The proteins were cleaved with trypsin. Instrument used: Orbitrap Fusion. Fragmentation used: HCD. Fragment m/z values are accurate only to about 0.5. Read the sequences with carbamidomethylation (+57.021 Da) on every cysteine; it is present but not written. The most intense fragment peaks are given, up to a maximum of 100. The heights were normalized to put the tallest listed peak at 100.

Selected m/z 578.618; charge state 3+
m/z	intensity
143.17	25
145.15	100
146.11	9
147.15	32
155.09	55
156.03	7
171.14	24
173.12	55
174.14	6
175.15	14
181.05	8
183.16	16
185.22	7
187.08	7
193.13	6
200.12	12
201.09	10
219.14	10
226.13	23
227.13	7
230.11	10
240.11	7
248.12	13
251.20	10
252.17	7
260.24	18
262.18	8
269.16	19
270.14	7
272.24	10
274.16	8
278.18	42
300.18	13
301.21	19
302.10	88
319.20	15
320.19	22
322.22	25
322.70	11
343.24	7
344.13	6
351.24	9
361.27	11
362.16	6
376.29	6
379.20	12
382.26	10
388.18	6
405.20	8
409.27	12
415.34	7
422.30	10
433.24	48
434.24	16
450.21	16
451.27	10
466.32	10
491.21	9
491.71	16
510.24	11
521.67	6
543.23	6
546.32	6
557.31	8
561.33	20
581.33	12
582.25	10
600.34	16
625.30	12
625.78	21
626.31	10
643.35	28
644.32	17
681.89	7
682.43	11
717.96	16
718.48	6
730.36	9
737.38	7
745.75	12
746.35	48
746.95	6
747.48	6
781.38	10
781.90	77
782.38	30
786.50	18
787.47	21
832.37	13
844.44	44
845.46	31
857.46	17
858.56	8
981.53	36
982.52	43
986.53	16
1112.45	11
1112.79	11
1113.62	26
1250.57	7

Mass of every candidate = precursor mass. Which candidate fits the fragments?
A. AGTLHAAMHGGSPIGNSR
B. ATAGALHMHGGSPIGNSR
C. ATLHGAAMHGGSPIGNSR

Answer: B
Matched b and y ion counts: 17 for A, 21 for B and 17 for C.

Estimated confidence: very high, 99%
Labelled peaks: 145.15 -> a2 | 155.09 -> b2-H2O | 173.12 -> b2 | 175.15 -> y1 | 226.13 -> b3-H2O | 262.18 -> y2 | 301.21 -> b4 | 376.29 -> y3 | 433.24 -> y4 | 434.24 -> y4 M+1 | 491.21 -> y10++ | 625.78 -> y12++ | 643.35 -> y6 | 681.89 -> y13++ | 730.36 -> y7 | 746.35 -> y15++ | 781.38 -> y16++ | 787.47 -> y8 | 844.44 -> y9 | 981.53 -> y10 | 986.53 -> b11-H2O | 1112.45 -> y11